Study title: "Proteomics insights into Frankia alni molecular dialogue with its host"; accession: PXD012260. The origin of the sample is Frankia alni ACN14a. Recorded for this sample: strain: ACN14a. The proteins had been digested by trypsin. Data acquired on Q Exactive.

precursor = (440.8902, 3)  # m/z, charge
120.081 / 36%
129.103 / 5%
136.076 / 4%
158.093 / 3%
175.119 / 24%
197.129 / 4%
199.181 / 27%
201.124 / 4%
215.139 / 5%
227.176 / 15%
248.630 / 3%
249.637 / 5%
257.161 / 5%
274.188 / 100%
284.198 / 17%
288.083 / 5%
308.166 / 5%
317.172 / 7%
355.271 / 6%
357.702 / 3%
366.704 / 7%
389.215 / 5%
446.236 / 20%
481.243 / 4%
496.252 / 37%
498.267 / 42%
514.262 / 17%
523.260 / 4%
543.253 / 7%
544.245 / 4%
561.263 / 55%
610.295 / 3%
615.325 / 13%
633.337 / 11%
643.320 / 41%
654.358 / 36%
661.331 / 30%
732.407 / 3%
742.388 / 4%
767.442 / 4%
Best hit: EIRDFVDGDVR - 0.99
PTMs: none
Protein: Phenylalanine--tRNA ligase alpha subunit (pheS, Q0RFA3)
Measured neutral mass: 1319.649 Da
Ion assignments: 120.081 imm(F), 158.093 y1-NH3, 175.119 y1, 215.139 a2, 248.630 b4-H2O²⁺, 257.161 y2-NH3, 274.188 y2, 288.083 DGD internal, 389.215 y3, 446.236 y4, 496.252 b4-H2O, 514.262 b4, 543.253 y5-H2O, 561.263 y5, 633.337 a5, 643.320 b5-H2O, 661.331 b5, 742.388 b6-H2O
Probable second peptide in the scan: LLGVPPER [z=2] - 227.176 b2, 284.198 b3, 498.267 y4, 654.358 y6, 767.442 y7